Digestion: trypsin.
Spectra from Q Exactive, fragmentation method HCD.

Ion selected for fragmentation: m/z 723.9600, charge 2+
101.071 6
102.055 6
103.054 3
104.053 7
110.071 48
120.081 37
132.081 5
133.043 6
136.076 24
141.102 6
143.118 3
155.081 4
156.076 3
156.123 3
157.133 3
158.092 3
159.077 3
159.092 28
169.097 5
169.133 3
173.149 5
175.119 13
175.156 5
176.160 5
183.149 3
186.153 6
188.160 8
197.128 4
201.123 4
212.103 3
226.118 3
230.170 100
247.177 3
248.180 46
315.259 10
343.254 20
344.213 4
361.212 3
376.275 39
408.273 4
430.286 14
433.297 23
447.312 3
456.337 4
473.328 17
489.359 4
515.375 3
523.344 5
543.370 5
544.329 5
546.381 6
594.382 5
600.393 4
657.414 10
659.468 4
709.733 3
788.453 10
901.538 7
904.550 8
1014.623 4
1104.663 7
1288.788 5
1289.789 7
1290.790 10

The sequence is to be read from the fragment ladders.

For precursor m/z 723.9600 and charge 2+: neutral mass 1445.905 Da.

y ions: C-terminus first, starting mass water plus a proton (19.018):
y1 376.275: +357.257 = K(+229.16)
y2 433.297: +57.022 = G
y3 546.381: +113.084 = L/I
y4 659.468: +113.087 = L/I
y ion 904.550: +245.082 = a mass that would fit M + N
y ion 1104.663: +200.113 = a mass that would fit L/I + S, or T + V
From the final y ion to the whole peptide (MH+): 342.25 = L/I with the terminal +229.16

With a proton (1.007) as the starting point, the b ladder from the N-terminus reads:
b1 343.254: +342.247 = L/I with the terminal +229.16
b2 430.286: +87.032 = S
b3 543.370: +113.084 = L/I
b4 600.393: +57.023 = G
b5 657.414: +57.021 = G
b6 788.453: +131.039 = M
b7 901.538: +113.085 = L/I
b8 1014.623: +113.085 = L/I
MH+ - H2O - last b ion: 414.28 = a mass that would fit G + K(+229.16)

Matched to (tmt)-LSLGGMLIGK(tmt), 1445.905 Da calc. The mass differences alone cannot distinguish L from I.

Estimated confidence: confident
Explained peaks:
230.170	whole tag
376.275	y1
433.297	y2
343.254	b1
430.286	b2
315.259	a1
788.453	b6
657.414	b5
904.550	y7
1104.663	y9
901.538	b7
104.053	Imm-M
546.381	y3
543.370	b3
659.468	y4
600.393	b4
1014.623	b8
515.375	a3